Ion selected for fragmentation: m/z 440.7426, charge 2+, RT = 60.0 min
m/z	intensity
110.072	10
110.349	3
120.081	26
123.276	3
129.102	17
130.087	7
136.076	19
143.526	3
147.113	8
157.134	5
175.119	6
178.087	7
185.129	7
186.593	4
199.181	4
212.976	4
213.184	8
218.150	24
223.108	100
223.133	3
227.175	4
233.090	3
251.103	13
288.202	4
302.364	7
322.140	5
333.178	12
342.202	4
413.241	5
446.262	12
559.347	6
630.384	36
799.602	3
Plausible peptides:
* SYALLDAK (99%)
Modified residues: none
Molecular formula: C40H65N9O13
Calculated mass: 879.4702 Da
Source protein: Signal peptidase complex subunit 2 (SPC2, Q04969)
Observed mass: 879.471 Da
Residues whose order the peaks leave open: S1-Y2
Fragment ions: a(2) (223.108); y(6) (630.384); y(2) (218.150); Imm-Y (136.076); y(1)-H2O (129.102); b(2) (251.103); y(3) (333.178); y(4) (446.262); y(1) (147.113); y(1)-NH3 (130.087); internal AL (185.129); y(5) (559.347); internal AL-CO (157.134); internal ALLD (413.241); b(3) (322.140); internal LL-CO (199.181); internal LL (227.175); internal LLD (342.202); b(2)-H2O (233.090)

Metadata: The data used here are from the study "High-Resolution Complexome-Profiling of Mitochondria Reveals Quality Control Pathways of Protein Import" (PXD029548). Sample organism: Saccharomyces cerevisiae. Proteins were cut into peptides with trypsin. Acquired on Orbitrap Exploris 480.